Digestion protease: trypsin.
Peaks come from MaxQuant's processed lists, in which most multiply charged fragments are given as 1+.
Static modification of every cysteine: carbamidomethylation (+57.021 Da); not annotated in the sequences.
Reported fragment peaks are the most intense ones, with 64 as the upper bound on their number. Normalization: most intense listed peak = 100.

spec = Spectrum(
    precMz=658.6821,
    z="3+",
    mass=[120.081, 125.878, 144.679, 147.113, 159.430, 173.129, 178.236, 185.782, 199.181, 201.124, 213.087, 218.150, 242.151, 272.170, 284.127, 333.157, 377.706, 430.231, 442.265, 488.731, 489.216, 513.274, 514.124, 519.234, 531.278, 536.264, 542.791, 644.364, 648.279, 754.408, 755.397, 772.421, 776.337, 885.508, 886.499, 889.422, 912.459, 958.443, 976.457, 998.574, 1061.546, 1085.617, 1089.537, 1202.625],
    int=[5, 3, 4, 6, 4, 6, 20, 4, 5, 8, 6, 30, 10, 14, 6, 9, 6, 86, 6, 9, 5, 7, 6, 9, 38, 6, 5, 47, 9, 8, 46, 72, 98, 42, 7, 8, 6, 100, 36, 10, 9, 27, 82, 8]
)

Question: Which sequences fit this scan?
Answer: {"RQSM[Oxidation]EQLSLIQITPDAK": 0.99}

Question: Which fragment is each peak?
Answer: y1 at 147.113, y2 at 218.150, y4 at 430.231, y5 at 531.278, y6 at 644.364, y7 at 772.421, y8 at 885.508, y10 at 1085.617, b4 at 519.234, b5 at 648.279, b6 at 776.337, b7 at 889.422, b8 at 976.457, b8²⁺ at 488.731, b9 at 1089.537, b10 at 1202.625, y2-NH3 at 201.124, y7-H2O at 754.408, y7-NH3 at 755.397, y7-H2O²⁺ at 377.706, b8-CH4SO at 912.459, b8-H2O at 958.443, b9-H2O²⁺ at 536.264, a9 at 1061.546, internal-PD at 213.087, internal-QL at 242.151, internal-PDA at 284.127, internal-QLSL at 442.265

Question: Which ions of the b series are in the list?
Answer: b4, b5, b6, b7, b8, b9 and b10.